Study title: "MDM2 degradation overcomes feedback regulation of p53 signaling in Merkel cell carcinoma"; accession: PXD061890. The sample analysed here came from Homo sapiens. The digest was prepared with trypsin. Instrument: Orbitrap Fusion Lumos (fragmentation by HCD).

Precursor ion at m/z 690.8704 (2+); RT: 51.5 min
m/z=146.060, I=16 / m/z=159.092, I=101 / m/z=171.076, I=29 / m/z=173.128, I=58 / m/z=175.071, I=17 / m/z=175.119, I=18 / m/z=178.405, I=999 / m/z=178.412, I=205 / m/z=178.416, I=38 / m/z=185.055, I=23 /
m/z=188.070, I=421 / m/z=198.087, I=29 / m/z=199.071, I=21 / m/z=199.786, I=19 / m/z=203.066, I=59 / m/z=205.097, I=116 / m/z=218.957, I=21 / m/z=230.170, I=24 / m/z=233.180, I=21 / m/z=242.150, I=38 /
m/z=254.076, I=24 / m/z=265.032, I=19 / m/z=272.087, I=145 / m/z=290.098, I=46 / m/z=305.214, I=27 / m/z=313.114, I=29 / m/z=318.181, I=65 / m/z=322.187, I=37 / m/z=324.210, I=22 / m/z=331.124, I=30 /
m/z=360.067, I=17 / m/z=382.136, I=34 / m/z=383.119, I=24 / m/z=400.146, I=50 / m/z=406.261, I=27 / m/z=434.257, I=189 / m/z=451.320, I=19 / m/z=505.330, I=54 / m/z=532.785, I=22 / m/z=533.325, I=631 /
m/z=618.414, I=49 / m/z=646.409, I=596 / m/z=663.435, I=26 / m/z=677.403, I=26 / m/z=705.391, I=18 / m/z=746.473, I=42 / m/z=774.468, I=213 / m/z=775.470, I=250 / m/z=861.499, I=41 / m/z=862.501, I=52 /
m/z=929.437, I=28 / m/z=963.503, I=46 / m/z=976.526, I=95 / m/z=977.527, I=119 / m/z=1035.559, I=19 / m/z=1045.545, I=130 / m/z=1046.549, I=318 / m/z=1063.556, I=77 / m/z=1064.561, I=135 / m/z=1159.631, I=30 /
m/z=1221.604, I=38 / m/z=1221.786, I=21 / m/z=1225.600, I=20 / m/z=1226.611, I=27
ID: (tmtpro)-EVIQSDSLW [very strong]
Monoisotopic mass: 1379.7257 Da; Matched intensity: 46%; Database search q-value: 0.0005; Protein match: Protein disulfide-isomerase A6 (PDIA6, Q15084); Protein positions: 38-46; Termini: one end was not made by the enzyme; Order not shown by the fragments: none
Fragment assignments:
m/z=146.060, I=16 [?] / m/z=159.092, I=101 [imm. W] / m/z=171.076, I=29 [?] / m/z=173.128, I=58 [?] / m/z=175.071, I=17 [internal-SD-CO] / m/z=175.119, I=18 [?] / m/z=178.405, I=999 [?] / m/z=178.412, I=205 [?] / m/z=178.416, I=38 [?] / m/z=185.055, I=23 [internal-SD-H2O] /
m/z=188.070, I=421 [?] / m/z=198.087, I=29 [?] / m/z=199.071, I=21 [?] / m/z=199.786, I=19 [?] / m/z=203.066, I=59 [internal-SD] / m/z=205.097, I=116 [y1] / m/z=218.957, I=21 [?] / m/z=230.170, I=24 [?] / m/z=233.180, I=21 [?] / m/z=242.150, I=38 [internal-IQ] /
m/z=254.076, I=24 [?] / m/z=265.032, I=19 [?] / m/z=272.087, I=145 [internal-SDS-H2O] / m/z=290.098, I=46 [internal-SDS] / m/z=305.214, I=27 [whole tag] / m/z=313.114, I=29 [internal-QSD-H2O] / m/z=318.181, I=65 [y2] / m/z=322.187, I=37 [?] / m/z=324.210, I=22 [?] / m/z=331.124, I=30 [internal-QSD] /
m/z=360.067, I=17 [?] / m/z=382.136, I=34 [?] / m/z=383.119, I=24 [?] / m/z=400.146, I=50 [?] / m/z=406.261, I=27 [a1] / m/z=434.257, I=189 [b1] / m/z=451.320, I=19 [?] / m/z=505.330, I=54 [a2] / m/z=532.785, I=22 [?] / m/z=533.325, I=631 [b2] /
m/z=618.414, I=49 [a3] / m/z=646.409, I=596 [b3] / m/z=663.435, I=26 [?] / m/z=677.403, I=26 [?] / m/z=705.391, I=18 [?] / m/z=746.473, I=42 [a4] / m/z=774.468, I=213 [b4] / m/z=775.470, I=250 [?] / m/z=861.499, I=41 [b5] / m/z=862.501, I=52 [?] /
m/z=929.437, I=28 [?] / m/z=963.503, I=46 [?] / m/z=976.526, I=95 [b6] / m/z=977.527, I=119 [?] / m/z=1035.559, I=19 [a7] / m/z=1045.545, I=130 [b7-H2O] / m/z=1046.549, I=318 [?] / m/z=1063.556, I=77 [b7] / m/z=1064.561, I=135 [?] / m/z=1159.631, I=30 [?] /
m/z=1221.604, I=38 [?] / m/z=1221.786, I=21 [?] / m/z=1225.600, I=20 [?] / m/z=1226.611, I=27 [?]